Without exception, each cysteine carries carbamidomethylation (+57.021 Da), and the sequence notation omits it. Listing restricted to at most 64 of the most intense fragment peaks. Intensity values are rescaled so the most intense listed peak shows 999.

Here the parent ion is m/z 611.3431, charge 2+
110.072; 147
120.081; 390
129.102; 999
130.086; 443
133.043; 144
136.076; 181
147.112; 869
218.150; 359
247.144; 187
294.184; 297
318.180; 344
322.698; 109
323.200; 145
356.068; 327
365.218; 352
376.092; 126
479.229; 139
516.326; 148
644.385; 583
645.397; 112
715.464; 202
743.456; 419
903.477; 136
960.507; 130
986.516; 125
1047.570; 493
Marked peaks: y1 +K = 147.112 | y2 +A = 218.150 | y4 +CT = 479.229 | b4 = 516.326 | b5 +Q = 644.385 | b5 2+ = 322.698 | b6 +V = 743.456 | b7 +C = 903.477 | y1-H2O = 129.102 | y1-NH3 = 130.086 | y9-H2O = 1047.570 | b8-H2O = 986.516 | a6 = 715.464 | VF internal = 247.144 | F immonium = 120.081 | C(cam) immonium = 133.043
Match: RLVFQVCTAK - very high
Chemical formula: C54H92N16O14S
Monoisotopic mass: 1220.6700 Da
Explained intensity: 73%
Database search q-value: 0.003
Precursor neutral mass: 1220.672 Da
Residues whose order the peaks leave open: R1-F4

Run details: The protease used was trypsin. MS instrument: Q Exactive.